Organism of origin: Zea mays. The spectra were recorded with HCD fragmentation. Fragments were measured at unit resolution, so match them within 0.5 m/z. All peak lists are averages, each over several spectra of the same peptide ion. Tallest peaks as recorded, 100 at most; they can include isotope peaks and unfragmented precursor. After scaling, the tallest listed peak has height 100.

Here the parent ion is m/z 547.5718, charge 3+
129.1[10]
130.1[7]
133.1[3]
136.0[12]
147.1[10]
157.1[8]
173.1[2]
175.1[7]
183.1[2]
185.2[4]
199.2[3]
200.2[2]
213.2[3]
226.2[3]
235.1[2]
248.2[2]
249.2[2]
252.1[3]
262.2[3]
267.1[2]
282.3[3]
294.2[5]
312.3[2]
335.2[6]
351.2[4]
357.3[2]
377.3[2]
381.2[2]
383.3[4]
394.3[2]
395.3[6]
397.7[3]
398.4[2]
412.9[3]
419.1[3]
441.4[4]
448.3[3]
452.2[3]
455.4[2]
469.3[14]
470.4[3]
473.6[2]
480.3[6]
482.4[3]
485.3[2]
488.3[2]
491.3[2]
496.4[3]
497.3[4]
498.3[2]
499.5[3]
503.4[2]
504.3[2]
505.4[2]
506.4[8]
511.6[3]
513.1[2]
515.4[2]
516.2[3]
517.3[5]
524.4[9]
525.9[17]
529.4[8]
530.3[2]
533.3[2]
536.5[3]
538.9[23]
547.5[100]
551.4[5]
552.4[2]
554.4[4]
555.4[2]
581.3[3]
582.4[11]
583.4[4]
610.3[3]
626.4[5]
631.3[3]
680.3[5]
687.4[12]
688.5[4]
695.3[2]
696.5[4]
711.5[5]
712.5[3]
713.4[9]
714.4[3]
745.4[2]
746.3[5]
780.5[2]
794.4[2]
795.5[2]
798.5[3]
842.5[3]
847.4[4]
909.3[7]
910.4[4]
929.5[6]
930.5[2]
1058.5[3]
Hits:
1. VNHEAENC(cam)YETFK (99%)
Elemental formula: C70H101N19O25S
Theoretical neutral mass: 1639.6937 Da
Share of listed intensity explained: 22%
Bond coverage: 10 of 12
Peak labels: 129.1 y1-H2O; 136.0 immonium Y; 147.1 y1; 294.2 y2; 351.2 b3; 377.3 y3-H2O; 395.3 y3; 397.7 b7^2; 480.3 b4; 506.4 y4-H2O; 524.4 y4; 533.3 b5-H2O; 551.4 b5; 552.4 b5+i; 581.3 y9^2; 680.3 b6; 687.4 y5; 688.5 y5+i; 794.4 b7; 847.4 y6